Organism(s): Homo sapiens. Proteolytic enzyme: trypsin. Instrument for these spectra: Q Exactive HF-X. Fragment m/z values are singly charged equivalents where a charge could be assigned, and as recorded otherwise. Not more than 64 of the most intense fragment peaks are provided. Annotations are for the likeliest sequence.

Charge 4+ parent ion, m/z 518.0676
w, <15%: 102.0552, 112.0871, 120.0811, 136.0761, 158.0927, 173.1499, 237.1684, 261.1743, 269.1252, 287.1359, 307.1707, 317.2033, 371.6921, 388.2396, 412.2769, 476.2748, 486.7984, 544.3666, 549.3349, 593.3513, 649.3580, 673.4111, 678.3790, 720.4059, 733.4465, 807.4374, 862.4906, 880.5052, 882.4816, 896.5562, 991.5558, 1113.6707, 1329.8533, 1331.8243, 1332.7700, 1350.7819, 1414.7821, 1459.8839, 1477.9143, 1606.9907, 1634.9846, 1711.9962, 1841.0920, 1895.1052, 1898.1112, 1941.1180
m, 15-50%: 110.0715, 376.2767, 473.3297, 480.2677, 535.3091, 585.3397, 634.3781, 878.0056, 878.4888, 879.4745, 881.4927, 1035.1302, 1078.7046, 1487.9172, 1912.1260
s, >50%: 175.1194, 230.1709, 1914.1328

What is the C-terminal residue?
The residue is lysine (K).

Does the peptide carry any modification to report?
The answer is yes: a TMT 6/10/11-plex tag on the N-terminus, a TMT 6/10/11-plex tag on K11 and a TMT 6/10/11-plex tag on K12.

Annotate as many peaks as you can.
ion	m/z
y1	376.2767
y5	1078.7046
y6³⁺	412.2769
b1	317.2033
b2	480.2677
b3	593.3513
b7	991.5558
y8-NH3	1331.8243
y9-NH3	1459.8839
precursor²⁺	1035.1302
imm. R-NH3	112.0871
imm. F	120.0811
imm. Y	136.0761
cleaved tag	230.1709

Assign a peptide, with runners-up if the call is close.
(tmt)-SYIQGGRPFTK(tmt)K(tmt)
Estimated confidence: confident
Close rivals: none

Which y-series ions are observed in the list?
y1, y5 and y6.